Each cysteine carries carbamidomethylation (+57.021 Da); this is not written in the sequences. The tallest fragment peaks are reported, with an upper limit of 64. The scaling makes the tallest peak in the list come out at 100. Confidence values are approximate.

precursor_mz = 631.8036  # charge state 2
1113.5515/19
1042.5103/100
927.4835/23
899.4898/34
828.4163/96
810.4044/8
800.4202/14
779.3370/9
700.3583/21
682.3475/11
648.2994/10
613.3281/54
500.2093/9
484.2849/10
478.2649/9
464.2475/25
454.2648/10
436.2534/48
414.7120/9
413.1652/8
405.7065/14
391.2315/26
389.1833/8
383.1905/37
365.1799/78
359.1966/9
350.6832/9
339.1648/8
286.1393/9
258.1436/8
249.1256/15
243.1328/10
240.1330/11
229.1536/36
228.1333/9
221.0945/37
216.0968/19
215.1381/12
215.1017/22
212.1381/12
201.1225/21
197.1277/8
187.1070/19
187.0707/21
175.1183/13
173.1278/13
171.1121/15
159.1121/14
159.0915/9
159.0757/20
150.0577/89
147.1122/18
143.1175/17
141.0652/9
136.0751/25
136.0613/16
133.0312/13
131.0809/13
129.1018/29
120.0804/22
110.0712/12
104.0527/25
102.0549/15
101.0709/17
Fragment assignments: 101.07: imm(Q), 102.05: imm(E), 104.05: imm(M), 150.06: y1, 159.08: int DA-CO, 187.07: int DA, 187.11: int VD-CO, 215.10: int VD, 215.14: int LE-CO, 216.10: int SQ, 221.09: y2, 228.13: int QV, 243.13: int LE, 286.14: int VDA, 350.68: b6^2, 405.71: b7-H2O^2, 414.71: b7^2, 464.25: b8^2, 484.28: b4, 613.33: b5, 682.35: b6-H2O, 700.36: b6, 800.42: a7, 810.40: b7-H2O, 828.42: b7, 899.49: a8, 927.48: b8, 1042.51: b9, 1113.55: b10
Call: VRDLESQVDAM (99%)
Modifications: none
Calculated mass: 1261.5973 Da
Precursor error: -3.6 ppm
Intensity explained: 56%
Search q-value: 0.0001
Protein match: Tropomyosin-like (LOC116303629, A0A6P8IPS3)
Observed mass: 1261.593 Da
Residues whose order the peaks leave open: V1-L4

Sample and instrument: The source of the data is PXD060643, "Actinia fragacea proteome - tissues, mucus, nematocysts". Sampled organism(s): Actinia fragacea. Experimental condition: extract: SDT buffer protein extract, trypsin digest. For digestion, trypsin was used. Note that the data were acquired on Q Exactive HF with HCD fragmentation.